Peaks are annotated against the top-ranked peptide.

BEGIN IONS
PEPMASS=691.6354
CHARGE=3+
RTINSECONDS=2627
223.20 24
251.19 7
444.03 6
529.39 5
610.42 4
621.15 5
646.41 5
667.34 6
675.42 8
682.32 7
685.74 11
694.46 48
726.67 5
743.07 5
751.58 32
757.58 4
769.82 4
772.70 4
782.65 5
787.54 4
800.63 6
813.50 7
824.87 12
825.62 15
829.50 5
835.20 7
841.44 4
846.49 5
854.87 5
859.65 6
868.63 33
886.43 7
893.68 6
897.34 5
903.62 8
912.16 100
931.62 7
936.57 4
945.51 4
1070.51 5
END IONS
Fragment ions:
ion	m/z
y16²⁺	912.16
y12²⁺	694.46
y15²⁺	868.63
y13²⁺	751.58
a2	223.20
y14²⁺	824.87
b2	251.19
y7	886.43
y5-H2O	667.34
y7²⁺	444.03
y4	529.39
y10²⁺	610.42
Suggested sequence: SYSSFNPAMSDSNRPPC[Carbamidomethyl]R
Confidence: high, 99%
Mods: carbamidomethylation on C17; Precursor error: +0.2 ppm; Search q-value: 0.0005; Protein match: Carboxypeptidase E (CPE, A0ABM5GIU5); Residues: 290-307; Protein's organism: Pogona vitticeps; Precursor neutral mass: 2071.884 Da

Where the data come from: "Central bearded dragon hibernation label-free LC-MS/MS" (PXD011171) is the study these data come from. The sample was taken from Pogona vitticeps. The digestion used trypsin. Instrument | Orbitrap Fusion Lumos. Fragment tolerance: 0.5 m/z.